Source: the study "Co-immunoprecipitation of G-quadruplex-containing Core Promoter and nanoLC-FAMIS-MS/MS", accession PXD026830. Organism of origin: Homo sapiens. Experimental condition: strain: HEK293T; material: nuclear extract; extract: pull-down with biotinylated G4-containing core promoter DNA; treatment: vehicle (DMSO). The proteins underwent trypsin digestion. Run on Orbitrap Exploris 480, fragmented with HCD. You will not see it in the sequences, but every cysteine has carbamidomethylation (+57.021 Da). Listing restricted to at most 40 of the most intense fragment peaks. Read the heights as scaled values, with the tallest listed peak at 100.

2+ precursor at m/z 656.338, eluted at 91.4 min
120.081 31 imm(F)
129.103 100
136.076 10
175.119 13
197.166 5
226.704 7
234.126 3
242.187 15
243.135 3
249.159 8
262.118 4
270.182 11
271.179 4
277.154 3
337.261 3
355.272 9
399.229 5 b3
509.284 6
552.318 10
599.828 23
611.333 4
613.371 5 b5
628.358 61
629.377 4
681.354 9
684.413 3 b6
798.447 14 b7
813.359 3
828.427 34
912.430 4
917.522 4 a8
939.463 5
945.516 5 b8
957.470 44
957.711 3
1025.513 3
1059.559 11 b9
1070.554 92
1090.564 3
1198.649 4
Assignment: IRELTANFNFS (high)
Elemental formula: C59H90N16O18 | Share of listed intensity explained: 13% | Bonds covered: 6 of 10 | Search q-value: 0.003 | Protein match: Homeobox protein Hox-A10 (HOXA10, P31260) | Position in protein: 400-410 | Taxon: Homo sapiens | Neutral mass: 1310.661 Da | Stretches of unproven order: I1-E3, L4-T5, F10-S11